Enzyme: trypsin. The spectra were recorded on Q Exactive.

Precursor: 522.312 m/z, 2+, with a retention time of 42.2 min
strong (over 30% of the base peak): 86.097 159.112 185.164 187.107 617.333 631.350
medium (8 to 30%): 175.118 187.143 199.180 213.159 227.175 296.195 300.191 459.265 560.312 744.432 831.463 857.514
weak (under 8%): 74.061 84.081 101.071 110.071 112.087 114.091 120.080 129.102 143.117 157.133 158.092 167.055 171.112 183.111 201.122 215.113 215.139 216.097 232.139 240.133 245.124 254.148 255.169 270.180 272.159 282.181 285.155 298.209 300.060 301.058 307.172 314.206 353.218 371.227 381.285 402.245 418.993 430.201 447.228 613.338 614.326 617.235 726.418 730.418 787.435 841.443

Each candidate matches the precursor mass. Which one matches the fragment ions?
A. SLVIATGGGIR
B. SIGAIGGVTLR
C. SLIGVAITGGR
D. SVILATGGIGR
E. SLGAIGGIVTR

D = SVILATGGIGR. The b and y ions that match come to 8 for A, 2 for B, 6 for C, 10 for D and 2 for E.

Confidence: almost certain, 99%
Annotated peaks: 175.118 (y1), 232.139 (y2), 402.245 (y4), 459.265 (y5), 560.312 (y6), 631.350 (y7), 744.432 (y8), 857.514 (y9), 187.107 (b2), 300.191 (b3), 158.092 (y1-NH3), 215.113 (y2-NH3), 613.338 (y7-H2O), 614.326 (y7-NH3), 307.172 (y7-H2O++), 726.418 (y8-H2O), 282.181 (b3-H2O), 159.112 (a2), 143.117 (int GI-CO), 171.112 (int GI), 185.164 (int VI-CO), 199.180 (int IL-CO), 213.159 (int VI), 216.097 (int TGG), 227.175 (int IL), 285.155 (int GGIG), 298.209 (int ILA), 74.061 (imm(T)), 86.097 (imm(L/I)), 112.087 (imm(R-NH3))